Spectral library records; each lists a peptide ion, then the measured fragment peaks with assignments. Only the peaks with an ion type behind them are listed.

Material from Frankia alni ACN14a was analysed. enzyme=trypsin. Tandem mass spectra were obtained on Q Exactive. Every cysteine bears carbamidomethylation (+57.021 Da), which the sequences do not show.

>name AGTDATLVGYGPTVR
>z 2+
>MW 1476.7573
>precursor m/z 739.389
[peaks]
129.066,4 "b2"
159.077,4 "internal GT"
175.119,14 "y1"
187.072,3 "internal DA"
187.144,10 "internal TL-CO"
197.129,8 "internal TL-H2O"
212.106,4 "b3-H2O"
215.139,8 "internal TL"
230.113,5 "b3"
256.093,3 "internal GTD-H2O"
270.108,5 "internal TDA-H2O"
274.104,3 "internal GTD"
288.119,6 "internal TDA"
327.130,11 "b4-H2O"
345.141,12 "b4"
398.167,7 "b5-H2O"
416.176,5 "b5"
472.291,8 "y4"
499.214,14 "b6-H2O"
512.285,3 "y5-NH3"
517.224,4 "b6"
529.314,22 "y5"
612.298,16 "b7-H2O"
630.312,5 "b7"
692.373,16 "y6"
732.368,3 "y7-NH3"
749.395,100 "y7"
848.463,69 "y8"
961.547,34 "y9"
1062.595,34 "y10"
1133.628,10 "y11"
1248.663,4 "y12"
Confidence in the match: 99%